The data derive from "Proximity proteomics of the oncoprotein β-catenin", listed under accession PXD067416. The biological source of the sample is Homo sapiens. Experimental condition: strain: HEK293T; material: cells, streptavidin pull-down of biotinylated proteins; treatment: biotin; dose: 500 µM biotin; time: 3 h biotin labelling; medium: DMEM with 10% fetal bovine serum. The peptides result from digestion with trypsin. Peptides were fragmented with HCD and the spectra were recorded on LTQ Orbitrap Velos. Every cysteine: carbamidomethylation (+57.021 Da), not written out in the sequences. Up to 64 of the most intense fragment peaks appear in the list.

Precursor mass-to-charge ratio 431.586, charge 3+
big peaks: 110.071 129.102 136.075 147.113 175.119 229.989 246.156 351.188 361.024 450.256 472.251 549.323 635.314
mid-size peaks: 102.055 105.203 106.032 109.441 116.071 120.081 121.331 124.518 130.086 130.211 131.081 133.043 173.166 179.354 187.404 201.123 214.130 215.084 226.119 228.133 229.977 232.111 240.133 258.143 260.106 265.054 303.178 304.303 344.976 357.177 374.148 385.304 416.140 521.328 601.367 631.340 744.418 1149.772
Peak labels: 129.102 (y1-H2O), 110.071 (imm(H)), 351.188 (b3), 450.256 (b4), 147.113 (y1), 549.323 (b5), 130.086 (y1-NH3), 631.340 (y6), 131.081 (y2 2+), 521.328 (a5), 357.177 (int(IEN)), 214.130 (b2), 102.055 (imm(E)), 744.418 (y7)
Top hit: GRHVVLGAIENK, very strong
Molecular formula: C56H97N19O16 | Explained intensity: 35% | Protein match: N-alpha-acetyltransferase 10 (NAA10, P41227) | Organism: Homo sapiens | Precursor neutral mass: 1291.736 Da